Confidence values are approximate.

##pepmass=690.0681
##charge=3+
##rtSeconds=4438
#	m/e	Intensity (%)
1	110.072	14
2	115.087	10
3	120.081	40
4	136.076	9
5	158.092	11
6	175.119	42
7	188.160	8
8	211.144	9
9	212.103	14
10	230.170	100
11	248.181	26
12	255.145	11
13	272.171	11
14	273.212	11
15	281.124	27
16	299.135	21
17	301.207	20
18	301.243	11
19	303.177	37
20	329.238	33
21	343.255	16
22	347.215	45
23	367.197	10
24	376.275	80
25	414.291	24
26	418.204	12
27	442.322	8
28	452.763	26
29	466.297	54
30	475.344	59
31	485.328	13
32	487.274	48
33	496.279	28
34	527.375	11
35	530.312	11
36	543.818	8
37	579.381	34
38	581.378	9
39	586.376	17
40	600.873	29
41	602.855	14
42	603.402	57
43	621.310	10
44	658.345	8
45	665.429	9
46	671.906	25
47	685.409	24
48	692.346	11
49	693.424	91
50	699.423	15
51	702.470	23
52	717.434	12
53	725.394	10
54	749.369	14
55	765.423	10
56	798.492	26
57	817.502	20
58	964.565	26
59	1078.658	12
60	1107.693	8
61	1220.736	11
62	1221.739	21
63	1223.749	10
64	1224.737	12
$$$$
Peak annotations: imm H 110.072, imm F 120.081, internal-NP 212.103, tag ion 230.170, internal-PNS-18 281.124, internal-PNS 299.135, a1 301.243, b1 329.238, b4^2 347.215, y1 376.275, b6^2 452.763, b2 466.297, y2 475.344, b7-18^2 487.274, b7^2 496.279, b8-18^2 543.818, b3 579.381, y3-17 586.376, y3 603.402, a4 665.429, b4 693.424, y4 702.470, y5 817.502, y6 964.565
Assignment: (tmt)-VHINPNSLFDVQVK(tmt)
Conf.: 99%
Modifications: a TMT 6/10/11-plex tag on the N-terminus and a TMT 6/10/11-plex tag on K14 | Calculated mass: 2067.1883 Da | Share of listed intensity explained: 59% | Backbone bonds with an ion: 12 of 13 | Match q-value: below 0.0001 | Neutral mass: 2067.182 Da | Residues the ladder does not order: P5-N6

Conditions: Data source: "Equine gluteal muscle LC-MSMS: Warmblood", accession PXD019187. The sample was sourced from Equus caballus. Sample conditions: strain: Warmblood; material: gluteus medius muscle; mixed groups: myofibrillar myopathy and control horses in one TMT10 set; extract: RIPA buffer protein extract, tryptic peptides. Cleavage enzyme: trypsin. Tandem mass spectra were obtained on Q Exactive HF.